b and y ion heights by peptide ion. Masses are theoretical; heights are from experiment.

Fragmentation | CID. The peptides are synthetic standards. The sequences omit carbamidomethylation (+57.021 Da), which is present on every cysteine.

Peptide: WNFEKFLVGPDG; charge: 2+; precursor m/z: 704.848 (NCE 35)
* 288.119:16 y3
* 301.130:13 b2
* 345.140:78 y4
* 444.209:28 y5
* 448.198:6 b3
* 532.782:1 b8^2
* 554.787:4 y10^2
* 557.293:10 y6
* 561.293:2 b9^2
* 577.241:8 b4
* 667.332:12 b11^2
* 832.456:10 y8
* 852.404:6 b6
* 961.499:16 y9
* 965.488:24 b7
* 1064.556:100 b8
* 1108.567:34 y10
* 1121.578:12 b9
* 1222.610:1 y11

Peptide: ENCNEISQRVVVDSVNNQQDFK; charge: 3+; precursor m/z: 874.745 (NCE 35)
* 294.181:7 y2
* 390.188:3 y6^2
* 404.123:7 b3
* 409.208:10 y3
* 447.209:3 y7^2
* 496.743:7 y8^2
* 518.166:14 b4
* 537.267:14 y4
* 540.259:7 y9^2
* 566.246:10 b9^2
* 597.773:3 y10^2
* 615.780:31 b10^2
* 647.209:21 b5
* 665.325:34 y5
* 696.841:14 y12^2
* 714.849:28 b12^2
* 746.376:28 y13^2
* 760.293:48 b6
* 772.362:24 b13^2
* 779.368:41 y6
* 815.878:24 b14^2
* 824.426:24 y14^2
* 847.325:100 b7
* 888.455:14 y15^2
* 893.411:62 y7
* 922.434:7 b16^2
* 931.971:24 y16^2
* 975.384:14 b8
* 979.455:10 b17^2
* 988.513:14 y17^2
* 992.480:14 y8
* 1043.484:14 b18^2
* 1053.035:10 y18^2
* 1079.512:24 y9
* 1107.514:17 b19^2
* 1110.056:14 y19^2
* 1131.485:7 b9
* 1165.027:17 b20^2
* 1190.072:14 y20^2
* 1194.539:31 y10
* 1230.553:14 b10
* 1238.562:24 b21^2
* 1247.093:3 y21^2
* 1293.607:31 y11
* 1329.622:7 b11
* 1392.675:7 y12
* 1428.690:7 b12

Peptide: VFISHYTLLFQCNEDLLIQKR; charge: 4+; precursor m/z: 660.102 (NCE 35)
* 247.144:5 b2
* 385.766:2 y6^2
* 424.719:2 b7^2
* 430.227:2 y10^3
* 472.914:9 y11^3
* 481.261:7 b8^2
* 521.936:43 y12^3
* 537.803:18 b9^2
* 559.631:22 y13^3
* 564.822:8 y9^2
* 584.319:2 b5
* 597.326:9 y14^3
* 611.337:6 b10^2
* 631.008:1 y15^3
* 644.838:36 y10^2
* 675.366:3 b11^2
* 685.363:1 y16^3
* 708.867:52 y11^2
* 731.049:4 y17^3
* 755.382:2 b12^2
* 760.060:14 y18^3
* 770.525:1 y6
* 782.401:100 y12^2
* 797.755:87 y19^3
* 838.943:29 y13^2
* 846.777:17 y20^3
* 848.430:5 b7
* 895.485:6 y14^2
* 946.009:1 y15^2
* 961.514:19 b8
* 1027.541:1 y16^2
* 1074.598:15 b9
* 1221.667:2 b10

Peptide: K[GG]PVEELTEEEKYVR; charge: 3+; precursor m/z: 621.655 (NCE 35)
* 274.187:9 y2
* 283.176:10 y4^2
* 340.198:12 b2
* 347.698:7 y5^2
* 412.219:5 y6^2
* 437.251:39 y3
* 439.266:14 b3
* 456.245:5 b7^2
* 476.740:8 y7^2
* 520.767:1 b8^2
* 527.264:17 y8^2
* 565.346:22 y4
* 568.309:8 b4
* 583.806:66 y9^2
* 585.288:5 b9^2
* 648.328:10 y10^2
* 694.388:20 y5
* 697.352:13 b5
* 712.849:38 y11^2
* 713.857:5 b11^2
* 762.383:70 y12^2
* 795.388:7 b12^2
* 810.436:100 b6
* 823.431:18 y6
* 844.923:9 b13^2
* 911.483:6 b7
* 952.473:12 y7
* 1040.526:7 b8
* 1053.521:12 y8
* 1166.605:2 y9
* 1169.568:7 b9
* 1295.648:2 y10
* 1298.611:5 b10
* 1424.690:1 y11

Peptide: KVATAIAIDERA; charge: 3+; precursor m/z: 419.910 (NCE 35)
* 246.156:7 y2
* 292.692:14 b6^2
* 302.158:62 y5^2
* 328.211:41 b7^2
* 337.677:48 y6^2
* 375.199:24 y3
* 384.753:72 b8^2
* 394.219:7 y7^2
* 400.255:10 b4
* 429.738:7 y8^2
* 442.266:14 b9^2
* 471.293:21 b5
* 480.261:31 y9^2
* 490.226:100 y4
* 506.787:7 b10^2
* 515.780:3 y10^2
* 565.314:10 y11^2
* 584.377:55 b6
* 603.310:41 y5
* 655.414:66 b7
* 674.347:17 y6

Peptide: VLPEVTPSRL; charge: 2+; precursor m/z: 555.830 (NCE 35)
* 213.160:2 b2
* 449.753:100 y8^2
* 472.288:4 y4
* 490.282:3 b9^2
* 506.295:1 y9^2
* 538.324:5 b5
* 573.336:4 y5
* 639.371:3 b6
* 672.404:1 y6
* 898.499:6 y8

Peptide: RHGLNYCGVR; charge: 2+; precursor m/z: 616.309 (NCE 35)
* 175.119:6 y1
* 274.187:3 y2
* 289.662:2 b5^2
* 294.167:7 b2
* 331.209:6 y3
* 351.189:1 b3
* 371.193:6 b6^2
* 451.208:3 b7^2
* 464.273:11 b4
* 469.729:1 y8^2
* 479.719:22 b8^2
* 491.239:9 y4
* 529.253:21 b9^2
* 538.259:51 y9^2
* 578.316:28 b5
* 654.303:8 y5
* 741.379:21 b6
* 768.346:9 y6
* 881.430:12 y7
* 901.410:12 b7
* 938.451:53 y8
* 958.431:15 b8
* 1057.500:47 b9
* 1075.510:100 y9

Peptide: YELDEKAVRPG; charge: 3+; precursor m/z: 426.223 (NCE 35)
* 173.092:1 y2
* 250.153:2 y5^2
* 293.113:32 b2
* 314.200:4 y6^2
* 329.193:4 y3
* 378.722:82 y7^2
* 389.685:14 b6^2
* 406.197:3 b3
* 436.235:6 y8^2
* 492.777:100 y9^2
* 499.299:15 y5
* 521.224:29 b4
* 557.299:33 y10^2
* 650.267:1 b5

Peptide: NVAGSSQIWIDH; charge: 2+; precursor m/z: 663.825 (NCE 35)
* 214.119:21 b2
* 271.104:7 y2
* 285.156:14 b3
* 342.177:4 b4
* 384.188:27 y3
* 429.209:5 b5
* 493.241:1 y8^2
* 516.241:2 b6
* 557.270:38 y10^2
* 570.267:47 y4
* 606.804:4 y11^2
* 644.300:7 b7
* 683.351:18 y5
* 757.384:25 b8
* 811.410:7 y6
* 898.442:18 y7
* 943.463:19 b9
* 985.474:14 y8
* 1042.495:51 y9
* 1056.547:6 b10
* 1113.532:100 y10
* 1171.574:3 b11

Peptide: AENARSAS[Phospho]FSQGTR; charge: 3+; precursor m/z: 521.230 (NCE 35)
* 175.119:3 y1
* 201.087:21 b2
* 231.127:2 y4^2
* 271.638:2 b5^2
* 274.643:4 y5^2
* 276.167:3 y2
* 315.130:4 b3
* 333.188:25 y3
* 348.177:3 y6^2
* 350.672:4 b7^2
* 386.167:3 b4
* 431.676:2 y7^2
* 434.171:2 b8^2
* 461.247:25 y4
* 467.195:3 y8^2
* 507.706:3 b9^2
* 510.711:6 y9^2
* 542.268:9 b5
* 548.279:17 y5
* 551.222:7 b10^2
* 588.761:14 y10^2
* 615.251:8 b11^2
* 624.280:15 y11^2
* 629.300:3 b6
* 643.762:2 b12^2
* 681.302:100 y12^2
* 694.286:1 b13^2
* 695.347:4 y6
* 700.337:6 b7
* 745.823:3 y13^2
* 862.345:2 y7
* 867.336:1 b8

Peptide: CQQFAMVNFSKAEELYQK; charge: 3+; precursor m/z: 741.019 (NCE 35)
* 275.171:2 y2
* 289.096:12 b2
* 417.155:8 b3
* 438.235:6 y3
* 504.772:2 y8^2
* 548.288:4 y9^2
* 551.319:8 y4
* 564.224:5 b4
* 621.822:4 y10^2
* 635.261:4 b5
* 678.843:16 y11^2
* 680.361:10 y5
* 706.826:3 b12^2
* 728.378:14 y12^2
* 766.301:4 b6
* 771.347:1 b13^2
* 793.898:32 y13^2
* 809.404:5 y6
* 829.416:64 y14^2
* 865.370:2 b7
* 880.441:14 y7
* 892.411:3 b15^2
* 902.951:81 y15^2
* 966.980:100 y16^2
* 979.412:2 b8
* 1008.536:4 y8
* 1031.009:3 y17^2
* 1037.972:2 b17^2
* 1095.568:6 y9
* 1126.481:1 b9
* 1242.636:2 y10
* 1356.679:2 y11

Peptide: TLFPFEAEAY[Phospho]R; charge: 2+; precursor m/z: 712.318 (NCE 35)
* 215.139:4 b2
* 362.207:11 b3
* 418.149:1 y2
* 489.186:3 y3
* 531.718:43 y8^2
* 605.252:100 y9^2
* 618.228:2 y4
* 689.265:7 y5
* 735.371:2 b6
* 806.408:2 b7
* 818.308:3 y6
* 935.451:2 b8
* 965.376:3 y7
* 1062.429:75 y8
* 1209.498:13 y9